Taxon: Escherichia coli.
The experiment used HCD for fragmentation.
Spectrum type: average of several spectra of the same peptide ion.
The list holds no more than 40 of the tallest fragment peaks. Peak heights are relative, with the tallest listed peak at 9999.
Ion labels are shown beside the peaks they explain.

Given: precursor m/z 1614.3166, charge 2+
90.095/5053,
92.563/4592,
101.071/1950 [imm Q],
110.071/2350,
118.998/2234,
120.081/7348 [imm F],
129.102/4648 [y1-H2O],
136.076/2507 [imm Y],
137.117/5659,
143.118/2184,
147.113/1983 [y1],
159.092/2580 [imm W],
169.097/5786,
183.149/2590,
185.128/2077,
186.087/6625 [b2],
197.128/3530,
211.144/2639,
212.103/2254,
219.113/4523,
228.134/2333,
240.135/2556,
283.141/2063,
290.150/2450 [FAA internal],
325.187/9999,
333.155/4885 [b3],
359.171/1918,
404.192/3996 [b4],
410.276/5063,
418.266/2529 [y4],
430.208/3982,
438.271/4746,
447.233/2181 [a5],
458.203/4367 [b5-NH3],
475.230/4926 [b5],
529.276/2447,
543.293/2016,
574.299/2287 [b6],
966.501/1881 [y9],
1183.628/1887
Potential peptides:
- GQFAAVPLN[+0.9840]ILGDKTTADYVDAGYWAASAIK	90%
Molecular formula: C148H223N35O46 | Calculated monoisotopic mass: 3226.6186 Da